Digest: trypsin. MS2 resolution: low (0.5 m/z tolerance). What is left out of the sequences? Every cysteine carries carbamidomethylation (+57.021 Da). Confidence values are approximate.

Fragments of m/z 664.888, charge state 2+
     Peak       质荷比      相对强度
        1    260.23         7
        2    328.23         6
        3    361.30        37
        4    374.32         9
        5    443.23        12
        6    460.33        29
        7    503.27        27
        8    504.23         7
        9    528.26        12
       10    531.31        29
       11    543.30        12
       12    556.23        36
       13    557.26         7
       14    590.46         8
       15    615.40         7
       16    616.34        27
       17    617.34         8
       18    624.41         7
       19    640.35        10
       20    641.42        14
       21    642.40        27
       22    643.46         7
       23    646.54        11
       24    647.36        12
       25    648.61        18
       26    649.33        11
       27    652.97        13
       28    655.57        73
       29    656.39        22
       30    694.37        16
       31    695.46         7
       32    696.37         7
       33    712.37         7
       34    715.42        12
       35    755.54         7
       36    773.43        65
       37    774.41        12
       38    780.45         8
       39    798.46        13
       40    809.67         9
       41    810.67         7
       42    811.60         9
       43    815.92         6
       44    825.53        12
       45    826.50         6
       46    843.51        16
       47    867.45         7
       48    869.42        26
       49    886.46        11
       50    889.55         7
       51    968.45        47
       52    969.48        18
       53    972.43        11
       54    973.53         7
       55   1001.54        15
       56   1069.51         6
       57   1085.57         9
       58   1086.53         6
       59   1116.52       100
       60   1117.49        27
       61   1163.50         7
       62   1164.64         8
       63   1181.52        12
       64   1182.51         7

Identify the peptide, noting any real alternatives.
* VIDDLLEAVTLK [0.99]

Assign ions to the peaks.
- y(2), 260.23
- b(3), 328.23
- y(3), 361.30
- b(4) or y(4)-NH3, 443.23
- y(4), 460.33
- a(5), 528.26
- y(5), 531.31
- b(5), 556.23
- b(5) iso1, 557.26
- y(11)++, 615.40
- precursor-H2O++, 655.57
- y(7)-H2O, 755.54
- y(7), 773.43
- y(7) iso1, 774.41
- b(7)-H2O, 780.45
- b(7), 798.46
- b(8), 869.42
- y(8), 886.46
- b(9), 968.45
- b(9) iso1, 969.48
- y(9), 1001.54
- b(10), 1069.51
- y(10), 1116.52
- y(10) iso1, 1117.49
- b(11)-H2O, 1164.64

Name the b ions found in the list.
b3, b5, b7, b8, b9 and b10.

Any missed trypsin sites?
It has none.

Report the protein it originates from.
ABC transporter domain-containing protein (A0A8W8LT64), residues 1456 to 1467; the same sequence is also encoded elsewhere (other genes: 2).

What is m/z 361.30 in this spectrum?
Peak m/z 361.30 -> y(3): the last 3 residues (TLK), charge 1+.